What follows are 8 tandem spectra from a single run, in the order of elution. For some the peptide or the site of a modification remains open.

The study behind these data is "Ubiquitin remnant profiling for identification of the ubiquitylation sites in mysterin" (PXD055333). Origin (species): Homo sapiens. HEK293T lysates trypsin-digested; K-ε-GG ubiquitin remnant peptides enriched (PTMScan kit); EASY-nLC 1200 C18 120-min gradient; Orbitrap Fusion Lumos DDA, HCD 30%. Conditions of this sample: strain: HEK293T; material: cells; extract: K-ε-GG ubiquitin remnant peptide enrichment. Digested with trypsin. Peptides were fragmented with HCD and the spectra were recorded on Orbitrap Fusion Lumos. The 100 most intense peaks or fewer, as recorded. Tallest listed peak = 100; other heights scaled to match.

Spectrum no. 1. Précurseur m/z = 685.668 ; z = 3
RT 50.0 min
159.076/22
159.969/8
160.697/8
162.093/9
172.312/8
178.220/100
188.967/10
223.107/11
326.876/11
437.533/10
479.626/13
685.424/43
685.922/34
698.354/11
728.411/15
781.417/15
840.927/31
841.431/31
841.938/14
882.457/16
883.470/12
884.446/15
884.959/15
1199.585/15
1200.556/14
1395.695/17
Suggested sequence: SAESPTSPVTSETGSTFK(+114.04)K
Confidence: 85%
Competing matches: -
PTMs: a diglycine remnant of ubiquitin on K18
Fragment annotation: y(6) = 781.417, y(7) +T = 882.457, y(10) +TSE = 1199.585, y(12) +PV = 1395.695, y(12)++ = 698.354, y(15)++ +PTS = 840.927, y(16)++ +S = 884.446, b(2) +SA = 159.076, y(15)++ 13C = 841.431, y(15)++ 13C2 = 841.938

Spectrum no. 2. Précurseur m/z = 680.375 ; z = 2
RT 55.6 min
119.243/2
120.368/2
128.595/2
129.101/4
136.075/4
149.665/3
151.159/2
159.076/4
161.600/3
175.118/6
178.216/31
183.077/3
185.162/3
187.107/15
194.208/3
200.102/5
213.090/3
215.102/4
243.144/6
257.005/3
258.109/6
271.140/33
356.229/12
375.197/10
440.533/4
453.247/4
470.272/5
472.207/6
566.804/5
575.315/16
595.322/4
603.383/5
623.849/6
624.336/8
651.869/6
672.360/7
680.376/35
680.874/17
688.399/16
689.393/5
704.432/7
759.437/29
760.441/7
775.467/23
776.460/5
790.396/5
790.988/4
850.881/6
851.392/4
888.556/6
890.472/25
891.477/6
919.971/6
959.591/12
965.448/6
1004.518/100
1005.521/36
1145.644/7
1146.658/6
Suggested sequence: LK(+114.04)NMALSIAER
Confidence: 99%
Competing matches: -
PTMs: a diglycine remnant of ubiquitin on K2
Fragment annotation: y(1) +R = 175.118, y(3) +AE = 375.197, y(5) +SI = 575.315, y(6) +L = 688.399, y(7) +A = 759.437, y(8) +M = 890.472, y(9) +N = 1004.518, b(2) +LK(+114.04) = 356.229, b(3) +N = 470.272, b(3)-NH3 = 453.247, parent++ = 680.376, parent++ 13C = 680.874, y(7) 13C = 760.441, y(8) 13C = 891.477, y(9) 13C = 1005.521

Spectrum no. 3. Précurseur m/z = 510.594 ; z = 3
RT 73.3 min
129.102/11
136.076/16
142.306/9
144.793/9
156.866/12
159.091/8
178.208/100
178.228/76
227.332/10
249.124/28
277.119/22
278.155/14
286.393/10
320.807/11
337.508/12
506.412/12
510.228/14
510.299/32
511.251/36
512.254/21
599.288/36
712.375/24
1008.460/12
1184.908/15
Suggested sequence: FEGLEK(+114.04)ISAYMK
Confidence: 90%
Competing matches: -
PTMs: a diglycine remnant of ubiquitin on K6
Fragment annotation: y(2) +MK = 278.155, y(5) +SAY = 599.288, y(6) +I = 712.375, b(2) +FE = 277.119, y(1)-H2O = 129.102, a(2) = 249.124, immonium Y = 136.076

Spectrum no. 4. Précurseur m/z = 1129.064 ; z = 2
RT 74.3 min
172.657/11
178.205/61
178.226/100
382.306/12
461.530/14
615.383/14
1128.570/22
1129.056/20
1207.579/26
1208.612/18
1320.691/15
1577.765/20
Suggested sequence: (-17.03)-QLVEQVEQIQK(+114.04)EQNYQR
Confidence: 60%
Competing matches: -
Fragment annotation: y(8) = 1207.579, y(9) +I = 1320.691, y(11) +EQ = 1577.765

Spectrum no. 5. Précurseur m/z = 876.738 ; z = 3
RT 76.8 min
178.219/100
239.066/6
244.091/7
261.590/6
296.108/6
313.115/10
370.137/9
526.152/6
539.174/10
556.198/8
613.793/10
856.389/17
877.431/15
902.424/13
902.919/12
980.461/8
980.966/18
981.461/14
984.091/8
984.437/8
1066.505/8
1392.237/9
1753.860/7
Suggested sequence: (-17.03)-QSNGEGIGVFQQSSK(+114.04)QSLFDSC(+57.02)K
Confidence: 90%
Competing matches: -
PTMs: cyclisation to pyroglutamate on the N-terminus, a diglycine remnant of ubiquitin on K15 and carbamidomethylation on C22
Fragment annotation: y(7) = 856.389, y(9)++ +K(+114.04)Q = 613.793, y(14)++ = 902.424, y(16)++ +GV = 980.461, b(3) +(-17.03)-QSN = 313.115, b(4) +G = 370.137, b(6) +EG = 556.198, b(6)-NH3 = 539.174, GEG internal = 244.091, y(14)++ 13C = 902.919, y(16)++ 13C = 980.966, y(16)++ 13C2 = 981.461

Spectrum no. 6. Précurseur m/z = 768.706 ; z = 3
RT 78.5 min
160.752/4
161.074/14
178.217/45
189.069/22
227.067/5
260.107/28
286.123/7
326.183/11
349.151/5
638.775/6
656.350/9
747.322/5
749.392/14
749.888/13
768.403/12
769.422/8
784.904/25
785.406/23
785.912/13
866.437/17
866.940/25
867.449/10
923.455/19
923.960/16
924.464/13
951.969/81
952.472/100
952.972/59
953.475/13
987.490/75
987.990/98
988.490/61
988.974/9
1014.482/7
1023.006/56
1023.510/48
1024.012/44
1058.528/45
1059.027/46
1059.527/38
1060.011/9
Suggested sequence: GMAAAGNYAWVNRSSMTFLTR
Confidence: 90%
Competing matches: -
PTMs: none
Fragment annotation: y(11)++ = 656.350, y(12)++ +W = 749.392, y(13)++ +A = 784.904, y(14)++ +Y = 866.437, y(15)++ +N = 923.455, y(16)++ +G = 951.969, y(17)++ +A = 987.490, y(18)++ +A = 1023.006, y(19)++ +A = 1058.528, b(2) +GM = 189.069, b(3) +A = 260.107, y(18)-NH3++ = 1014.482, a(2) = 161.074, NYA internal = 349.151, y(12)++ 13C = 749.888, y(13)++ 13C = 785.406, y(13)++ 13C2 = 785.912, y(14)++ 13C = 866.940, y(14)++ 13C2 = 867.449, y(15)++ 13C = 923.960, y(15)++ 13C2 = 924.464, y(16)++ 13C = 952.472, y(16)++ 13C2 = 952.972, y(16)++ 13C3 = 953.475, y(17)++ 13C = 987.990, y(17)++ 13C2 = 988.490, y(18)++ 13C = 1023.510, y(18)++ 13C2 = 1024.012, y(19)++ 13C = 1059.027, y(19)++ 13C2 = 1059.527

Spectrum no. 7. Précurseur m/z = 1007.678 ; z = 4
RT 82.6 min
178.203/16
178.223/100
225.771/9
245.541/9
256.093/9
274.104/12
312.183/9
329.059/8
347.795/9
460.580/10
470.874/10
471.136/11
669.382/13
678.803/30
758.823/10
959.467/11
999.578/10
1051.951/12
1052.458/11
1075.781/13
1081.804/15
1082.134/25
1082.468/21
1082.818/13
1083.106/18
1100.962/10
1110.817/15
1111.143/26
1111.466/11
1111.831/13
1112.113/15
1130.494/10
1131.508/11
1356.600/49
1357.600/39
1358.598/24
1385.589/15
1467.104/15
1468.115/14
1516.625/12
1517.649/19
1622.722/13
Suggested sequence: DGTFNYSPDVYC(+57.02)TK(+114.04)YDEATGLC(+57.02)PEGDEC(+57.02)PFLHR
Confidence: 90%
Competing matches: -
PTMs: carbamidomethylation on C12, a diglycine remnant of ubiquitin on K14, carbamidomethylation on C22 and carbamidomethylation on C28
Fragment annotation: y(2) +HR = 312.183, y(5) +PFL = 669.382, y(9) = 1130.494, y(11) +PE = 1356.600, y(11)++ = 678.803, y(12) +C(+57.02) = 1516.625, y(12)++ = 758.823, y(18)++ = 1051.951, y(26)+++ = 1081.804, y(27)+++ +S = 1110.817, b(3) +DGT = 274.104, b(3)-H2O = 256.093, y(18)++ 13C = 1052.458, y(26)+++ 13C = 1082.134, y(26)+++ 13C2 = 1082.468, y(27)+++ 13C = 1111.143, y(11) 13C = 1357.600, y(11) 13C2 = 1358.598

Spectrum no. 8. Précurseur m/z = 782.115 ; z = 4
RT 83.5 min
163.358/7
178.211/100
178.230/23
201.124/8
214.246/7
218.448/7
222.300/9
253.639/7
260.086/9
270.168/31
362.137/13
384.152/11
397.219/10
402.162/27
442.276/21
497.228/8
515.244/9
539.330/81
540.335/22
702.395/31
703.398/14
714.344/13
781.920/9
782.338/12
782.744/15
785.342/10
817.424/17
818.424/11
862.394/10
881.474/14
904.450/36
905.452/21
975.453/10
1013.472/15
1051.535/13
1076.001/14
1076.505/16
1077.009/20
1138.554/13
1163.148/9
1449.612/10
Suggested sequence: SGDAAIVDM(+15.99)VPGK(+114.04)PMC(+57.02)VESFSDYPPLGR
Confidence: 90%
Competing matches: -
PTMs: oxidation on M9, a diglycine remnant of ubiquitin on K13 and carbamidomethylation on C16
Fragment annotation: y(4) = 442.276, y(5) +P = 539.330, y(5)++ = 270.168, y(6) +Y = 702.395, y(7) +D = 817.424, y(8) +S = 904.450, y(9) +F = 1051.535, y(10) +S = 1138.554, y(18)++ = 1076.001, y(27)+++ = 1013.472, b(3) +SGD = 260.086, b(5) +AA = 402.162, b(6) +I = 515.244, b(10) = 975.453, b(5)-H2O = 384.152, b(6)-H2O = 497.228, VDM(+15.99) internal = 362.137, PGK(+114.04) internal = 397.219, PGK(+114.04)PMC(+57.02) internal = 785.342, y(5) 13C = 540.335, y(6) 13C = 703.398, y(7) 13C = 818.424, y(8) 13C = 905.452, y(18)++ 13C = 1076.505, y(18)++ 13C2 = 1077.009